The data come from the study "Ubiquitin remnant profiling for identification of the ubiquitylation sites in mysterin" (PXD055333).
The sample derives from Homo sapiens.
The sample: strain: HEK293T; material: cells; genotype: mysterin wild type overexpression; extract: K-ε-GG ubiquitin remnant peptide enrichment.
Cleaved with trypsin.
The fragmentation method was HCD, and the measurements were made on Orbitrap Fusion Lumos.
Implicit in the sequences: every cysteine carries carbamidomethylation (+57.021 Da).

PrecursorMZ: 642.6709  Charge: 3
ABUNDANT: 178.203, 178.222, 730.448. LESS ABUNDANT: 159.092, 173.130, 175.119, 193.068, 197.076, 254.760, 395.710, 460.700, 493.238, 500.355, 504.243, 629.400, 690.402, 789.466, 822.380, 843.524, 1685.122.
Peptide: EGTK[GG]FYNELTEILVR
Confidence: 0.90
Runners-up: n/a
PTMs: a diglycine remnant of ubiquitin on K4 | Formula: C86H136N22O28 | Error: +0.7 ppm | Intensity explained: 32% | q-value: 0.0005 | Source protein: Programmed cell death 6-interacting protein (PDCD6IP, Q8WUM4) | Protein's organism: Homo sapiens | Order not fixed by the main ion series: E1-E8, I12-V14
Marked peaks: 175.119: y1 | 500.355: y4 | 629.400: y5 | 730.448: y6 | 843.524: y7 | 822.380: b6-H2O